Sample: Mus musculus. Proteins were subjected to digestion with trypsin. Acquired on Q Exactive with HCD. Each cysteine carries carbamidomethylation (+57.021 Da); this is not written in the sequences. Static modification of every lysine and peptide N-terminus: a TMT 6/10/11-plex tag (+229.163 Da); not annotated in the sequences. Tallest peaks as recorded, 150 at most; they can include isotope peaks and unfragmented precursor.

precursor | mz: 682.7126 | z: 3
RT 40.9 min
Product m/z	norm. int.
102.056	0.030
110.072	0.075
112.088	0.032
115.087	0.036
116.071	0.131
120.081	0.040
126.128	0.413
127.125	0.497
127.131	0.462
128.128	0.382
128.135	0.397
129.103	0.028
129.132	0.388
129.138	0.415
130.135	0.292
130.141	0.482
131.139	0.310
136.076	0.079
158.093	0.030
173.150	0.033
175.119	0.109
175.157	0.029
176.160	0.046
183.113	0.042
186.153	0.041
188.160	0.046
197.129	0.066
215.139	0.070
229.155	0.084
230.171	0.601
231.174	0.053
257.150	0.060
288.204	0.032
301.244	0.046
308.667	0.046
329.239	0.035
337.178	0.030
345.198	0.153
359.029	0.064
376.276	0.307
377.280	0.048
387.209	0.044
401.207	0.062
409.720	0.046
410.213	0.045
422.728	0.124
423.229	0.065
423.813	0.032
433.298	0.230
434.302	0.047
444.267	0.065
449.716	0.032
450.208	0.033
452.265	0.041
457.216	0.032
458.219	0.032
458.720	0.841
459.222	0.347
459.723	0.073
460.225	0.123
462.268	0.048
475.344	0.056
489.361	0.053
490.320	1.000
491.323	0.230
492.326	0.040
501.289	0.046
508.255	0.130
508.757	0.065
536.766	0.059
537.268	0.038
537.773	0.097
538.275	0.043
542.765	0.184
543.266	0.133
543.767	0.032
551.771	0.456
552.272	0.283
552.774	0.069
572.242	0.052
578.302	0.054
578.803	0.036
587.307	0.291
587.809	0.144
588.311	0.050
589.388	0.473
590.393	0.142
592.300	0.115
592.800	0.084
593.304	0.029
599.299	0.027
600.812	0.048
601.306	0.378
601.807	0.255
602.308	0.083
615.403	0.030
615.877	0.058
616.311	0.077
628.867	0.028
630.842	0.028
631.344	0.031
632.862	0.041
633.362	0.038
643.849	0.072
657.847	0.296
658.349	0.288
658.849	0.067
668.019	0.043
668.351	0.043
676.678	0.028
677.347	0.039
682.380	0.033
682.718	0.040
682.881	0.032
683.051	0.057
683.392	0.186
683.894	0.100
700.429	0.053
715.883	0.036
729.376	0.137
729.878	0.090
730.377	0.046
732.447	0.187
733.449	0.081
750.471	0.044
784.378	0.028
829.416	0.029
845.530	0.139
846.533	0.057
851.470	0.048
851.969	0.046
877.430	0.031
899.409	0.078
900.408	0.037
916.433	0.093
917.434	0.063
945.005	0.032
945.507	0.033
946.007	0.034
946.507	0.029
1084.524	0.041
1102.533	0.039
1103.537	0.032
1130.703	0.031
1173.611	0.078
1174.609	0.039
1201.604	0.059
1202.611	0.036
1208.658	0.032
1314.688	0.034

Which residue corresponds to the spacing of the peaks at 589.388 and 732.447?
The step is 143.059; glutamate (E) with methylation has residue mass 143.058 and matches it.

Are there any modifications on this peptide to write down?
Yes, the peptide bears methylation on E11.

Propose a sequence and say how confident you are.
DDRGQDVSVLE(me)VGGK (prob. 90%)

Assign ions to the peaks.
112.088 = imm(R-NH3), 126.128 = reporter, 127.125 = reporter, 127.131 = reporter, 128.128 = reporter, 128.135 = reporter, 129.132 = reporter, 129.138 = reporter, 130.135 = reporter, 130.141 = reporter, 131.139 = reporter, 229.155 = LE(me)-CO internal, 230.171 = cleaved tag, 231.174 = cleaved tag M+1, 257.150 = LE(me) internal, 308.667 = b3++, 337.178 = b4++, 345.198 = b1, 376.276 = y1, 377.280 = y1 M+1, 401.207 = b5++, 433.298 = y2, 434.302 = y2 M+1, 449.716 = b6-H2O++, 450.208 = b6-NH3++, 457.216 = DRGQ internal, 458.720 = b6++, 459.222 = b6++ M+1, 459.723 = b6++ M+2, 490.320 = y3, 491.323 = y3 M+1, 492.326 = y3 M+2, 508.255 = b7++, 508.757 = b7++ M+1, 542.765 = b8-H2O++, 543.266 = b8-H2O++ M+1, 543.767 = b8-H2O++ M+2, 551.771 = b8++, 552.272 = b8++ M+1, 552.774 = b8++ M+2, 589.388 = y4, 590.393 = y4 M+1, 592.300 = b9-H2O++, 592.800 = b9-H2O++ M+1, 593.304 = b9-H2O++ M+2, 599.299 = b3-NH3, 601.306 = b9++, 601.807 = b9++ M+1, 602.308 = b9++ M+2, 657.847 = b10++, 658.349 = b10++ M+1, 658.849 = b10++ M+2, 682.718 = prec+++, 683.051 = prec+++ M+1, 729.376 = b11++, 729.878 = b11++ M+1, 730.377 = b11++ M+2, 732.447 = y5, 733.449 = y5 M+1, 784.378 = b5-NH3, 845.530 = y6, 846.533 = y6 M+1, 851.470 = y14++, 851.969 = y14++ M+1, 899.409 = b6-NH3, 900.408 = b6-NH3 M+1, 916.433 = b6, 917.434 = b6 M+1, 1084.524 = b8-H2O, 1102.533 = b8, 1103.537 = b8 M+1, 1130.703 = y9, 1173.611 = a9, 1174.609 = a9 M+1, 1201.604 = b9, 1202.611 = b9 M+1, 1314.688 = b10